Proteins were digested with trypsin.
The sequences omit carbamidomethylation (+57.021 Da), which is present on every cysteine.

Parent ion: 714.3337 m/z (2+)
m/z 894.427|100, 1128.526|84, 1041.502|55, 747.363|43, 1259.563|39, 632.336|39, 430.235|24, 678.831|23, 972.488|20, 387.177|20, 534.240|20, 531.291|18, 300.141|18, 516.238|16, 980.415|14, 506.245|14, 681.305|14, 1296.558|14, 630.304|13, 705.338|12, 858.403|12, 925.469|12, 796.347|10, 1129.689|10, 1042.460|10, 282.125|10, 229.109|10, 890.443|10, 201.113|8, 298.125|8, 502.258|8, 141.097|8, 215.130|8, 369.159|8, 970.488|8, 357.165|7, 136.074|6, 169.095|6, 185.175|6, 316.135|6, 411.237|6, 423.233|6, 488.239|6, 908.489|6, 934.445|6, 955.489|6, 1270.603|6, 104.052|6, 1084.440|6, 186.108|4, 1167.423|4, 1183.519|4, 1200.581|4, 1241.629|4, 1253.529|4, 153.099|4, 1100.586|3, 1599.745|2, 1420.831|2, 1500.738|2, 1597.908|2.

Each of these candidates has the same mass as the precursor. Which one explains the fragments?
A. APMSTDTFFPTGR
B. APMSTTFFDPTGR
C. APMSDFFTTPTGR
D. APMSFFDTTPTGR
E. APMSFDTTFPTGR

APMSFFDTTPTGR, listed as D. Per candidate, the matched b and y ions number 8 for A, 8 for B, 11 for C, 15 for D and 10 for E.

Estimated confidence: 99%
What each peak is:
- 894.427: y8
- 1128.526: y10
- 1041.502: y9
- 747.363: y7
- 1259.563: y11
- 632.336: y6
- 430.235: y4
- 387.177: b4
- 534.240: b5
- 531.291: y5
- 300.141: b3
- 516.238: b5-H2O
- 980.415: b9-H2O
- 506.245: a5
- 681.305: b6
- 705.338: p-H2O 2+
- 796.347: b7
- 282.125: b3-H2O
- 369.159: b4-H2O
- 169.095: b2
- 316.135: int PMS
- 104.052: imm. M
- 1253.529: b12